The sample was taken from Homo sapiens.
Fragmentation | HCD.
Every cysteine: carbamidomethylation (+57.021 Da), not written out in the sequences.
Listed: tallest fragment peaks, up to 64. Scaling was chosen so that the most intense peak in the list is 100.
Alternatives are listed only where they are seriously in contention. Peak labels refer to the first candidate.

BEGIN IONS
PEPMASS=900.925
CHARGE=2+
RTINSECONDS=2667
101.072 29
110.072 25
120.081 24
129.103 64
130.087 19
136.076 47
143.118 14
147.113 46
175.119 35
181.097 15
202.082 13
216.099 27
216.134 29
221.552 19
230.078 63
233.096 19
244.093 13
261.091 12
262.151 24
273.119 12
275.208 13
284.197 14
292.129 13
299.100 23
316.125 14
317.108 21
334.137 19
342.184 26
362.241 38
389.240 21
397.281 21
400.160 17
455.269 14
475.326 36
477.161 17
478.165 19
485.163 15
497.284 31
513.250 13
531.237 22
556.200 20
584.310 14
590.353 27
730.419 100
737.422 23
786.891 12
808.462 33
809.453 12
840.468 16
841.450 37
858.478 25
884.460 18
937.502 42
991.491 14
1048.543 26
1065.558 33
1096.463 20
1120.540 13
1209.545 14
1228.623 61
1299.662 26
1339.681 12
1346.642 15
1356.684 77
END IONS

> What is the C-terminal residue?
K, lysine.

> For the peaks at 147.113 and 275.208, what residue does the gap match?
Gap of 128.095 observed, consistent with residue mass 128.095 for lysine (K).

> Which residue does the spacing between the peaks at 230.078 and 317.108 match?
The difference is 87.030, which corresponds to serine (S), residue mass 87.032.

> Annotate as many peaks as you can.
101.072 is Q immonium, 120.081 is F immonium, 129.103 is y1-H2O, 130.087 is y1-NH3, 136.076 is Y immonium, 147.113 is y1, 202.082 is a2, 216.099 is SQ internal, 216.134 is SK internal, 230.078 is b2, 273.119 is SQG internal, 275.208 is y2, 292.129 is YQ internal, 299.100 is b3-H2O, 317.108 is b3, 362.241 is y3, 475.326 is y4, 485.163 is b5-NH3, 556.200 is b6-NH3, 590.353 is y5, 737.422 is y6, 808.462 is y7, 937.502 is y8, 1048.543 is y9-NH3, 1065.558 is y9, 1228.623 is y10, 1299.662 is y11, 1356.684 is y12

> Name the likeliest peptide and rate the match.
DNSQGAYQEAFDISKK
Est. probability: 99%